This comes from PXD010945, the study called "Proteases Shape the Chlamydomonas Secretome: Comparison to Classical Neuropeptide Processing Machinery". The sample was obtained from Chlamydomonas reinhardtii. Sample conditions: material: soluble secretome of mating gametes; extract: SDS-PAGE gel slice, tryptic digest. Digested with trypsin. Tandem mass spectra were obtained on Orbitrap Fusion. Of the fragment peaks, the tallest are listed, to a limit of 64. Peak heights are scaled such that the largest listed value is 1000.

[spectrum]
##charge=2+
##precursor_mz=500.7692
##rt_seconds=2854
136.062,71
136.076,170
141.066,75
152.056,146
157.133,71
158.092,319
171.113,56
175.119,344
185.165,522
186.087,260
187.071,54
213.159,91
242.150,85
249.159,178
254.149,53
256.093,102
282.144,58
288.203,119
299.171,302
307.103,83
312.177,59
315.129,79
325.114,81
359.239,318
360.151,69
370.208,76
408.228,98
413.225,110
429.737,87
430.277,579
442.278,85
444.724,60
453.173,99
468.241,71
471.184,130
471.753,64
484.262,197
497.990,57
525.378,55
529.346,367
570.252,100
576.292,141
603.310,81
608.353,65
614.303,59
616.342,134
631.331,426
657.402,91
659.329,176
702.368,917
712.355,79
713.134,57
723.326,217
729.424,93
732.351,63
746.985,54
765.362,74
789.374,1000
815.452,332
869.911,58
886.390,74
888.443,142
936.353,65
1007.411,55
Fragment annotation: y1 +R (175.12), y2 +H (312.18), y3 +T (413.23), y4 +A (484.26), y5 +F (631.33), y6 +A (702.37), y7 +L (815.45), y7 2+ (408.23), b2 +NA (186.09), b3 +L (299.17), b4 +A (370.21), y5-NH3 (614.30), b3-NH3 (282.14), a2 (158.09)
Top hit: NALAFATHR (almost certain)
PTMs: none; Elemental formula: C44H69N15O12; Calculated mass: 999.5250 Da; Error: -1.2 ppm; Backbone bonds with an ion: 7 of 8; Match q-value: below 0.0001; From protein: asparagine--tRNA ligase (CHLRE_03g193800v5, A0A2K3DYJ4); Location: 98-106; Observed mass: 999.524 Da